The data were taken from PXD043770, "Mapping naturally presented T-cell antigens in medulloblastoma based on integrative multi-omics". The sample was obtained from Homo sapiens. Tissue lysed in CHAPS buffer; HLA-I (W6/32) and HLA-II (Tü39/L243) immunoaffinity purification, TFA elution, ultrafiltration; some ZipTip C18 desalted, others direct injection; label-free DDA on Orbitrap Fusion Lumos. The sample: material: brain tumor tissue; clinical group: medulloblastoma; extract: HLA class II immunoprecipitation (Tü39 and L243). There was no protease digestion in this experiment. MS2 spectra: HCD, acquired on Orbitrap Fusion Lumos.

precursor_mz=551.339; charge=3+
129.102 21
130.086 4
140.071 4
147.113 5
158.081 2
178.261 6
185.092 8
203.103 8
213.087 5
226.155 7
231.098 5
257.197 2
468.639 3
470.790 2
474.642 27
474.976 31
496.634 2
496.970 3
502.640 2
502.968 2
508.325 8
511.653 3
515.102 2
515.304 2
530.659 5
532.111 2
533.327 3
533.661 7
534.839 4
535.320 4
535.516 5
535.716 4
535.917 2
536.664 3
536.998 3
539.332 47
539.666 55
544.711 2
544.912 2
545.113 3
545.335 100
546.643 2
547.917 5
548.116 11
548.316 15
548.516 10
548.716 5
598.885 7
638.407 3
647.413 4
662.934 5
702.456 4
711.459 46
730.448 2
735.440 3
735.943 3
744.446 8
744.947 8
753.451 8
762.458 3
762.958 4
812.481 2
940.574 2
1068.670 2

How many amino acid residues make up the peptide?
13 residues in total.

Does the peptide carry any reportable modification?
The answer is no.

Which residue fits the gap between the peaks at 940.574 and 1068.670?
The distance between the peaks is 128.096, which fits the residue mass of lysine (K), 128.095.

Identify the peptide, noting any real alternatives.
ETPKKKKKRFSFK, very high, 99%

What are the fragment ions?
129.102	y(1)-H2O+
130.086	y(1)-NH3+
147.113	y(1)+
203.103	a(2)+
213.087	b(2)-H2O+
231.098	b(2)+
470.790	y(7)++
474.642	y(11)+++
474.976	y(11)+++ iso1
508.325	y(12)+++
534.839	y(8)++
545.335	precursor-H2O+++
598.885	y(9)++
662.934	y(10)++
702.456	y(11)-H2O++
711.459	y(11)++
744.446	b(12)-H2O++
744.947	b(12)-H2O++ iso1
753.451	b(12)++
812.481	y(6)+
940.574	y(7)+
1068.670	y(8)+